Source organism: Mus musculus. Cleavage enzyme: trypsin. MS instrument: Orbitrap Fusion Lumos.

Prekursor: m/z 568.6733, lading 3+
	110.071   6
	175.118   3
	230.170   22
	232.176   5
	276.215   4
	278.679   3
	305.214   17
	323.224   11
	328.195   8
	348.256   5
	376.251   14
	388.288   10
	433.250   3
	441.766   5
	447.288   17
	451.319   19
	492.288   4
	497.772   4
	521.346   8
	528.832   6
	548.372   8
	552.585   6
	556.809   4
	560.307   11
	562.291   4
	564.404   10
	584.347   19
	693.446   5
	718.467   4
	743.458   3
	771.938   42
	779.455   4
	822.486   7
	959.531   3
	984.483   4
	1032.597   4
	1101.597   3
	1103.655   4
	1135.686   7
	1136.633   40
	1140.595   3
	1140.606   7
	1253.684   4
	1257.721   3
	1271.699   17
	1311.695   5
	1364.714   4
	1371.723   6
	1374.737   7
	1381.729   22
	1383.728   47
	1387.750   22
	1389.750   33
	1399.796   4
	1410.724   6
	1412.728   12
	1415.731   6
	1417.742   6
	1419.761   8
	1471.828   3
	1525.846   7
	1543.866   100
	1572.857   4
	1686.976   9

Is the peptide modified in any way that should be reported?
Yes. What should be reported: a TMTpro tag on the N-terminus and a TMTpro tag on K10.

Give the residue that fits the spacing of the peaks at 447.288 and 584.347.
The peaks are 137.059 apart, matching histidine (H) with residue mass 137.059.

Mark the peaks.
y1 +K[+304.2071] (451.319), y2 +L (564.404), y3 +E (693.446), y4 +E (822.486), y8 (1257.721), b1 +[+304.2071]-A (376.251), b2 +A (447.288), b3 +H (584.347), b4^2+ +A (328.195), b6^2+ +AR (441.766), b8 +EE (1140.606), b9 +L (1253.684), y6-NH3 (1032.597), b6-NH3^2+ (433.250), b7-NH3^2+ (497.772), b8-NH3^2+ (562.291), a1 (348.256), immonium H (110.071), intact tag (305.214)

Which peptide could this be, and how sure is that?
[+304.2071]-AAHAAREELK[+304.2071]
Probability: 99%